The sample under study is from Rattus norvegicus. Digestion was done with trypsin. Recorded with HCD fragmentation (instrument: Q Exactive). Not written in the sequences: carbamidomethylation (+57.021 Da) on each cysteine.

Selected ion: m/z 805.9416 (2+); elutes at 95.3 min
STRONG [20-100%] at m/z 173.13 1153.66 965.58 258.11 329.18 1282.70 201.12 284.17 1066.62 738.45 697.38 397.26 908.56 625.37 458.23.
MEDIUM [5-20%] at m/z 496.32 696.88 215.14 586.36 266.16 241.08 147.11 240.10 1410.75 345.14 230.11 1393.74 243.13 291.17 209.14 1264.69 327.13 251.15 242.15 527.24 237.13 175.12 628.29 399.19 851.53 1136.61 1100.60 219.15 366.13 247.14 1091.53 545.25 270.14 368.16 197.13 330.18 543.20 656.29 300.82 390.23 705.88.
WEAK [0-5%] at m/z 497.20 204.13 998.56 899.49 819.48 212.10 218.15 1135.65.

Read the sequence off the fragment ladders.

Neutral mass 1609.869 Da (precursor m/z 805.9416, 2+).

y series from the C-terminal end, starting value H2O + H+ (19.018):
y1 147.11: +128.09 = K
y2 284.17: +137.06 = H
y3 397.26: +113.09 = L/I
y4 496.32: +99.06 = V
y5 625.37: +129.05 = E
y6 738.45: +113.08 = L/I
y7 851.53: +113.08 = L/I
y8 908.56: +57.03 = G
y9 965.58: +57.02 = G
y10 1066.62: +101.04 = T
y11 1153.66: +87.04 = S
y12 1282.70: +129.04 = E
y13 1410.75: +128.05 = Q
Subtracting the last y ion from MH+: 200.13 = a gap consistent with L/I + S, or T + V

b ladder as read from the N-terminus, with a proton (1.007) as the base:
b2 201.12: +200.11 = a gap consistent with L/I + S, or T + V
b3 329.18: +128.06 = Q
b4 458.23: +129.05 = E
b5 545.25: +87.02 = S

These singly charged ions give only part of the sequence: {200.11}QESTGGLLEVLHK. I and L are not distinguished.

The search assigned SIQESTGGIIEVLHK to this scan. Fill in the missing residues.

SI accounts for the 200.11 gap (calc. 200.116).
The peptide's calculated mass is 1609.868 Da.

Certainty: 99%
Fragment matches: y1 at 147.11 | y2 at 284.17 | y3 at 397.26 | y4 at 496.32 | y5 at 625.37 | y6 at 738.45 | y7 at 851.53 | y8 at 908.56 | y9 at 965.58 | y10 at 1066.62 | y11 at 1153.66 | y12 at 1282.70 | y13 at 1410.75 | y13++ at 705.88 | b2 at 201.12 | b3 at 329.18 | b4 at 458.23 | b5 at 545.25 | y2-H2O at 266.16 | y11-H2O at 1135.65 | y12-H2O at 1264.69 | y13-NH3 at 1393.74 | y13-H2O++ at 696.88 | b5-H2O at 527.24 | b6-H2O at 628.29 | a2 at 173.13 | int. IE-CO at 215.14 | int. QE-CO at 230.11 | int. QE-H2O at 240.10 | int. IQ at 242.15 | int. IE at 243.13 | int. LH at 251.15 | int. QE at 258.11 | int. QES-H2O at 327.13 | int. QES at 345.14 | y13-H2O++ isotope at 697.38